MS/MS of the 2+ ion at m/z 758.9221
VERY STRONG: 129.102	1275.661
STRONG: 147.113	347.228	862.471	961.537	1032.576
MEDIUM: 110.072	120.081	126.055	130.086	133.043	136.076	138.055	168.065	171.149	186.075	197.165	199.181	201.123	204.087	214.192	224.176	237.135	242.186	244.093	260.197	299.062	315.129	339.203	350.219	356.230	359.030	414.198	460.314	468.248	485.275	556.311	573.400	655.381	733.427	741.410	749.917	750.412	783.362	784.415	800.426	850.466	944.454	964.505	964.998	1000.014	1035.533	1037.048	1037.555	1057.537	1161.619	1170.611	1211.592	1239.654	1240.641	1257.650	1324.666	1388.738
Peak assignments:
147.113: y1 +K
260.197: y2 +L
347.228: y3 +S
460.314: y4 +L
573.400: y5 +L
733.427: y6 +C[Carbamidomethyl]
862.471: y7 +E
961.537: y8 +V
1032.576: y9 +A
1161.619: y10 +E
1275.661: y11 +N
1388.738: y12 +I
242.186: b2 +KI
356.230: b3 +N
485.275: b4 +E
556.311: b5 +A
655.381: b6 +V
784.415: b7 +E
944.454: b8 +C[Carbamidomethyl]
1057.537: b9 +L
1170.611: b10 +L
1257.650: b11 +S
129.102: y1-H2O
130.086: y1-NH3
224.176: b2-H2O
339.203: b3-NH3
468.248: b4-NH3
1239.654: b11-H2O
1240.641: b11-NH3
214.192: a2
749.917: parent-H2O++
750.412: parent-NH3++
201.123: internal LS
244.093: internal NE
315.129: internal NEA
414.198: internal NEAV
133.043: immonium C(cam)
Suggested sequence: KINEAVEC[Carbamidomethyl]LLSLK - confident
Monoisotopic mass: 1515.8331 Da
Intensity explained: 72%
Cleavages seen: 12 of 12
Source protein: Bifunctional glutamate/proline--tRNA ligase (EPRS1, P07814)
Precursor neutral mass: 1515.830 Da
Residues the ladder does not order: none

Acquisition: The sample comes from Homo sapiens. Experimental condition: run type: fraction series; strain: MHCC97H; material: cells; health: hepatocellular carcinoma; method: Q Exactive, data-dependent LC-MS/MS; fraction: fraction 16. These are HCD spectra.